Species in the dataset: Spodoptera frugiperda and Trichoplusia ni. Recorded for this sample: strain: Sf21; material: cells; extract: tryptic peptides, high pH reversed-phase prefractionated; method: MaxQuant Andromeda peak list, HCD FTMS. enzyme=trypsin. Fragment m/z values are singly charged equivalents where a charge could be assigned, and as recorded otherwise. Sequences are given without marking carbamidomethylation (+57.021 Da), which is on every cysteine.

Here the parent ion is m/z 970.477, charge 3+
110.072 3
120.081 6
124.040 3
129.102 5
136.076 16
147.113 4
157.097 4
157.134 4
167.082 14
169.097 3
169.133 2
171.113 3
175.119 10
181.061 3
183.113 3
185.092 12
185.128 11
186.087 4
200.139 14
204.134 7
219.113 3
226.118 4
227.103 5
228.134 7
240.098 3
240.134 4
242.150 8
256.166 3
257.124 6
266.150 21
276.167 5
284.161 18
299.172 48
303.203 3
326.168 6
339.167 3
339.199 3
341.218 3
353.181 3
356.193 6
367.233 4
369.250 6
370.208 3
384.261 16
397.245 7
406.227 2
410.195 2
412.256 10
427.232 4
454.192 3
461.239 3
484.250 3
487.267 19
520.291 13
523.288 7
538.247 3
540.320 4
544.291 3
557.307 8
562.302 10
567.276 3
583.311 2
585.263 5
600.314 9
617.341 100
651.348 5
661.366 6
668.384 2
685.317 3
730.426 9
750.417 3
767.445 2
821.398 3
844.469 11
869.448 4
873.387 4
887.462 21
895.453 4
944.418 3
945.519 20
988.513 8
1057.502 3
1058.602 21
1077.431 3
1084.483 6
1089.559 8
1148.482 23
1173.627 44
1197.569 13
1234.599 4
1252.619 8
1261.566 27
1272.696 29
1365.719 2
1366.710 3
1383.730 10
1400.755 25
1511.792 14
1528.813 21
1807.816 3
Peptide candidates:
  GM(+15.99)PVHFNYDAIPSVIYTTPEVGW(+15.99)VGK | likely
Identified fragments: {"imm(H)": 110.072, "imm(F)": 120.081, "y1-18": 129.102, "imm(Y)": 136.076, "y1": 147.113, "y2": 204.134, "y3": 303.203, "y4-18": 487.267, "b5": 538.247, "y5": 562.302, "y6": 661.366, "b6": 685.317, "y8-18": 869.448, "y8": 887.462, "b8-18": 944.418, "y9": 988.513, "b10-64": 1084.483, "y10": 1089.559, "b10": 1148.482, "b11-64": 1197.569, "y11-18": 1234.599, "y11": 1252.619, "b11": 1261.566, "y12": 1365.719}